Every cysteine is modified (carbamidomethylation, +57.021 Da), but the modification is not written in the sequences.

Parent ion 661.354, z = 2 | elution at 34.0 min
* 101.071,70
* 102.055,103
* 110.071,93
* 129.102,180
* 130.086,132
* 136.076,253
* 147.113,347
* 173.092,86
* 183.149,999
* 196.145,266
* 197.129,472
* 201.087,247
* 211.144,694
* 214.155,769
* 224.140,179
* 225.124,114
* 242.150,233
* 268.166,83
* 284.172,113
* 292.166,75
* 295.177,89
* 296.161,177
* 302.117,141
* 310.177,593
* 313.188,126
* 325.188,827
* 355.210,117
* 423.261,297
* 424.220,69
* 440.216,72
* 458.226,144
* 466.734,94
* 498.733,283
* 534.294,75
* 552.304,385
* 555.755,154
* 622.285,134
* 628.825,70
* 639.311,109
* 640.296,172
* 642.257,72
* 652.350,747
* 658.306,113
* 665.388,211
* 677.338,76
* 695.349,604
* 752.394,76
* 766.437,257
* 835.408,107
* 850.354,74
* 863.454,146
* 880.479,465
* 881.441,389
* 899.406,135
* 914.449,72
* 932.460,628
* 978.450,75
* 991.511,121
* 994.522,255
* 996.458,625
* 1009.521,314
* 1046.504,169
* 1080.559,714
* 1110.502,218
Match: QLAENTIEIYK - almost certain, 99%
PTMs: none | Chemical formula: C59H96N14O20 | Monoisotopic mass: 1320.6925 Da | Bond coverage: 9 of 10 | Measured neutral mass: 1320.693 Da
Assigned peaks: a1+ 101.07, immonium E 102.06, y1-H2O+ 129.10, y1-NH3+ 130.09, immonium Y 136.08, y1+ 147.11, int(AE-CO) 173.09, int(AE) 201.09, a2+ 214.16, b2-H2O+ 224.14, b2-NH3+ 225.12, b2+ 242.15, y2-H2O+ 292.17, b3-H2O+ 295.18, b3-NH3+ 296.16, y2+ 310.18, b3+ 313.19, y3+ 423.26, b4-H2O+ 424.22, int(ENTI) 458.23, y4-H2O+ 534.29, y4+ 552.30, b6-H2O+ 639.31, b6-NH3+ 640.30, prec-H2O++ 652.35, y5+ 665.39, b7-H2O+ 752.39, y6+ 766.44, y7-NH3+ 863.45, y7+ 880.48, b8-H2O+ 881.44, y8-H2O+ 991.51, b9-H2O+ 994.52, y8+ 1009.52, y9+ 1080.56

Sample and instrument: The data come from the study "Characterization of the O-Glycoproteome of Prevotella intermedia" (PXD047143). This sample is of Prevotella intermedia ATCC 25611 = DSM 20706 origin. Recorded for this sample: strain: ATCC 25611. The protein sample was treated with trypsin for digestion. MS/MS acquired on Orbitrap Fusion Lumos.